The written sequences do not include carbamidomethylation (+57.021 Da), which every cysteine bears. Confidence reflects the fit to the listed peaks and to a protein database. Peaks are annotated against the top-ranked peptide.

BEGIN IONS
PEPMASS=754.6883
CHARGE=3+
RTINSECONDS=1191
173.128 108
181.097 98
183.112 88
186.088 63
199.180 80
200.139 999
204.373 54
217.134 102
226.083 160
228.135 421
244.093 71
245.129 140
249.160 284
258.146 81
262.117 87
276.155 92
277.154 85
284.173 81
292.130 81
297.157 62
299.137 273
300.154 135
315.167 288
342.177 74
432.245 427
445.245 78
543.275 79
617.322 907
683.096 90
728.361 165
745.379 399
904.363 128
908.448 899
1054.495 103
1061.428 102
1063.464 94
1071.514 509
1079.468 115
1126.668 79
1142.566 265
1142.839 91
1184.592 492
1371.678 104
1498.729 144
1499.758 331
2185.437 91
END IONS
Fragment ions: internal QG 186.088, internal NL-28 200.139, b2-18 226.083, internal NL 228.135, b2 244.093, internal LY-28 249.160, y2-18 258.146, internal FN 262.117, y2 276.155, internal LY 277.154, internal YQ 292.130, y6-18(2+) 300.154, internal GQGV 342.177, y4 432.245, y5-17 543.275, y6 617.322, y7-17 728.361, y7 745.379, b8-18 904.363, y8 908.448, y9-17 1054.495, b10-17 1061.428, y9 1071.514, y10 1184.592
Sequence: ENSGCFNLGVLYYQGQGVEK
Probability correct: 90%
PTMs: only the fixed ones
Chemical formula: C99H148N26O33S
Theoretical neutral mass: 2261.0423 Da
Intensity explained: 71%
Bonds covered: 8 of 19
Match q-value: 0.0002
Source protein: Putative beta-lactamase HcpC (hcpC, O25728)
Observed mass: 2261.043 Da
Order not fixed by the main ion series: E1-N2, S3-V10, G15-Q16, G17-V18, E19-K20

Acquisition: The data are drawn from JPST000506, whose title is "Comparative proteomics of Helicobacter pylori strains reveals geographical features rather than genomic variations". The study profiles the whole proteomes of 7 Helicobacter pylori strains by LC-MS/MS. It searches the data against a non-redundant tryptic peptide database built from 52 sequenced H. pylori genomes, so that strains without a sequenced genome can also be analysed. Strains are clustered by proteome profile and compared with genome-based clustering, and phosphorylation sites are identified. Conditions of this sample: organism: Helicobacter pylori. Enzyme used for proteolysis: trypsin.